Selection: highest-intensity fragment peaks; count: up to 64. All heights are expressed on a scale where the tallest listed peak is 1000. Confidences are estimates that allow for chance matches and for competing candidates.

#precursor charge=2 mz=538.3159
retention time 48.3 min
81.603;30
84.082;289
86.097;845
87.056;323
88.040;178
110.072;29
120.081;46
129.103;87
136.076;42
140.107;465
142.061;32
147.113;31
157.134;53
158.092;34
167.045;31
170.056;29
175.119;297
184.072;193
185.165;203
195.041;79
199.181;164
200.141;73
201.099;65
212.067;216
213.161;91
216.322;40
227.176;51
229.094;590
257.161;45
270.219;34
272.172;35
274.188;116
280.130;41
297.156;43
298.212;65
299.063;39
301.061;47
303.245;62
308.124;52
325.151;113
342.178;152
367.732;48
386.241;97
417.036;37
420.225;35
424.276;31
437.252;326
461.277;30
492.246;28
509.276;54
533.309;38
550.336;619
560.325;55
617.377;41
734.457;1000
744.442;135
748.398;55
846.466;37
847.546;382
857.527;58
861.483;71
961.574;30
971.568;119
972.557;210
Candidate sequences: {"NNIK[+56.0262]LYVR": "90%"}
Chemical formula: C49H82N14O13
Calculated mass: 1074.6186 Da
Error: -1.2 ppm
Intensity explained: 61%
Residues whose order the peaks leave open: none
Peak identities:
81.603;30 [n/a]
84.082;289 [n/a]
86.097;845 [imm L/I]
87.056;323 [a1]
88.040;178 [n/a]
110.072;29 [n/a]
120.081;46 [n/a]
129.103;87 [n/a]
136.076;42 [imm Y]
140.107;465 [n/a]
142.061;32 [n/a]
147.113;31 [n/a]
157.134;53 [n/a]
158.092;34 [y1-NH3]
167.045;31 [n/a]
170.056;29 [n/a]
175.119;297 [y1]
184.072;193 [n/a]
185.165;203 [n/a]
195.041;79 [n/a]
199.181;164 [n/a]
200.141;73 [n/a]
201.099;65 [a2]
212.067;216 [b2-NH3]
213.161;91 [n/a]
216.322;40 [n/a]
227.176;51 [n/a]
229.094;590 [b2]
257.161;45 [y2-NH3]
270.219;34 [int IK[+56.0262]-CO]
272.172;35 [n/a]
274.188;116 [y2]
280.130;41 [n/a]
297.156;43 [n/a]
298.212;65 [int IK[+56.0262]]
299.063;39 [n/a]
301.061;47 [n/a]
303.245;62 [n/a]
308.124;52 [n/a]
325.151;113 [b3-NH3]
342.178;152 [b3]
367.732;48 [y5++]
386.241;97 [n/a]
417.036;37 [n/a]
420.225;35 [y3-NH3]
424.276;31 [y6++]
437.252;326 [y3]
461.277;30 [int K[+56.0262]LY]
492.246;28 [n/a]
509.276;54 [b4-NH3]
533.309;38 [y4-NH3]
550.336;619 [y4]
560.325;55 [n/a]
617.377;41 [n/a]
734.457;1000 [y5]
744.442;135 [n/a]
748.398;55 [n/a]
846.466;37 [n/a]
847.546;382 [y6]
857.527;58 [n/a]
861.483;71 [n/a]
961.574;30 [n/a]
971.568;119 [n/a]
972.557;210 [n/a]

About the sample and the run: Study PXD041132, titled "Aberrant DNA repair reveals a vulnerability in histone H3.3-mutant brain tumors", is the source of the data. The sample was sourced from Homo sapiens. Sample details: strain: U2OS; material: cells (histone gel bands from total extract). Protein digestion was performed with trypsin. The spectra come from Q Exactive HF, and fragmentation was by HCD.